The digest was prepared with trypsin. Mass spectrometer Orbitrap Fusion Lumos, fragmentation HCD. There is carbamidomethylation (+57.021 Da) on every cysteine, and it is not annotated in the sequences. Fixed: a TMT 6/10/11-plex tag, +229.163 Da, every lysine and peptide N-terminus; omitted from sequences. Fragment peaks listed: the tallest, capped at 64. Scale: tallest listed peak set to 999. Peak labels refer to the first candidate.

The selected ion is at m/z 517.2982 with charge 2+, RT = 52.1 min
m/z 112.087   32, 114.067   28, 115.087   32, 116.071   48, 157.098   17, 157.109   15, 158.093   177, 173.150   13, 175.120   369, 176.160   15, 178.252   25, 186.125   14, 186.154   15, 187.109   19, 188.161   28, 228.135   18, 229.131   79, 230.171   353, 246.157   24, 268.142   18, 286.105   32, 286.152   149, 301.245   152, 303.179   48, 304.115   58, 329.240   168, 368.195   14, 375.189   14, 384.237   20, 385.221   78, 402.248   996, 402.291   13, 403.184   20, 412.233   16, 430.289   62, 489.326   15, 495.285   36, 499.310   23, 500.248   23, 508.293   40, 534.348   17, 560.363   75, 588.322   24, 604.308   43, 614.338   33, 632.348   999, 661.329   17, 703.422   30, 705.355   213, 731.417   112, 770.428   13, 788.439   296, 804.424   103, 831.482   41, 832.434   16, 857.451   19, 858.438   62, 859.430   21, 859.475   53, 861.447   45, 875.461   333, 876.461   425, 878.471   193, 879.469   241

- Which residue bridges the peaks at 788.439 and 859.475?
  The distance between the peaks is 71.036, which fits the residue mass of alanine (A), 71.037.

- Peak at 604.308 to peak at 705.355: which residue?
  The gap comes to 101.047. The residue that fits is threonine (T), residue mass 101.048.

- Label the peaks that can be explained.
  175.120 = y(1) +R; 246.157 = y(2) +A; 303.179 = y(3) +G; 402.248 = y(4) +V; 604.308 = y(6) +SD; 705.355 = y(7) +T; 329.240 = b(1) +V; 430.289 = b(2) +T; 632.348 = b(4) +SD; 731.417 = b(5) +V; 788.439 = b(6) +G; 859.475 = b(7) +A; 157.109 = y(1)-H2O; 158.093 = y(1)-NH3; 229.131 = y(2)-NH3; 286.152 = y(3)-NH3; 384.237 = y(4)-H2O; 385.221 = y(4)-NH3; 500.248 = y(5)-NH3; 499.310 = b(3)-H2O; 614.338 = b(4)-H2O; 770.428 = b(6)-H2O; 301.245 = a(1); 402.291 = a(2); 489.326 = a(3); 703.422 = a(5); 831.482 = a(7); 508.293 = precursor-H2O 2+; 157.098 = int(VG); 228.135 = int(VGA); 286.105 = int(TSD-H2O); 304.115 = int(TSD); 403.184 = int(TSDV); 112.087 = imm R-NH3; 230.171 = intact tag

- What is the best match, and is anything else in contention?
  VTSDVGAR - 99%

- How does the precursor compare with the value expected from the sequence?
  The deviation from the calculated m/z of 517.2956 is +5.0 ppm.

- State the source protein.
  Leucine--tRNA ligase (leuS, B8FUR3), residues 679 to 686.

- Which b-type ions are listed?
  b1, b2, b4, b5, b6 and b7.

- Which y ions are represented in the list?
  y1, y2, y3, y4, y6 and y7.